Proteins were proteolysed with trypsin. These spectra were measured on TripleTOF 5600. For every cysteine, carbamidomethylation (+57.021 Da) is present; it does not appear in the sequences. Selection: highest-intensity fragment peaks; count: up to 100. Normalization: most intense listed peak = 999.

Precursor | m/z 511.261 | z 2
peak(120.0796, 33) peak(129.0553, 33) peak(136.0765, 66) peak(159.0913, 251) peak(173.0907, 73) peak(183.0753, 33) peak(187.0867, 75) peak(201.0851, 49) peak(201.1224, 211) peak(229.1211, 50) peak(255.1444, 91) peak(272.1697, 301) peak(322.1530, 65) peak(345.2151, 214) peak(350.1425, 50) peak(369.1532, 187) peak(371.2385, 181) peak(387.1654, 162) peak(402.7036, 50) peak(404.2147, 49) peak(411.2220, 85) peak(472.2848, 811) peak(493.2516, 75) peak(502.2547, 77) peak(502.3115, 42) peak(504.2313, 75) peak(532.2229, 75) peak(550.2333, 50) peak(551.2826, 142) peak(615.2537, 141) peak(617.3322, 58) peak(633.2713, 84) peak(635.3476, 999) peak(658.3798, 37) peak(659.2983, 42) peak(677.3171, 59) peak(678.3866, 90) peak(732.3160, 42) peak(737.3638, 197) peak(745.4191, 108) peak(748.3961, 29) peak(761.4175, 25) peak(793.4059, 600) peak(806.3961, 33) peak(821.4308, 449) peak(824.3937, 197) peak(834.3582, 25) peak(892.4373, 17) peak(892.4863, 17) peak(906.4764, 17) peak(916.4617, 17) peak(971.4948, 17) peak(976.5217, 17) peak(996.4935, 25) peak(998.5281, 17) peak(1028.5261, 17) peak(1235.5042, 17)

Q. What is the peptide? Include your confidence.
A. EAWYTVPR
Match confidence: almost certain
Alternatives: none

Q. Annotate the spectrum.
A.
| m/z | ion |
|---|---|
| 136.0765 | Y immonium |
| 159.0913 | W immonium |
| 173.0907 | a(2)+ |
| 183.0753 | b(2)-H2O+ |
| 201.0851 | b(2)+ |
| 201.1224 | int(TV) |
| 255.1444 | y(2)-NH3+ |
| 272.1697 | y(2)+ |
| 369.1532 | b(3)-H2O+ |
| 371.2385 | y(3)+ |
| 387.1654 | b(3)+ |
| 402.7036 | y(6)-NH3++ |
| 411.2220 | y(6)++ |
| 472.2848 | y(4)+ |
| 502.2547 | parent-H2O++ |
| 532.2229 | b(4)-H2O+ |
| 550.2333 | b(4)+ |
| 617.3322 | y(5)-H2O+ |
| 633.2713 | b(5)-H2O+ |
| 635.3476 | y(5)+ |
| 821.4308 | y(6)+ |

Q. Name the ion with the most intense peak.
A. For m/z 635.3476, the assignment is y(5)+: the last 5 residues (YTVPR), charge 1+.

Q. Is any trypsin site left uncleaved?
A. No site was missed.

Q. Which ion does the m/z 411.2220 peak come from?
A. That peak, m/z 411.2220, is y(6)++: the last 6 residues (WYTVPR), charge 2+.

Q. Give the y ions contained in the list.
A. y2, y3, y4, y5 and y6.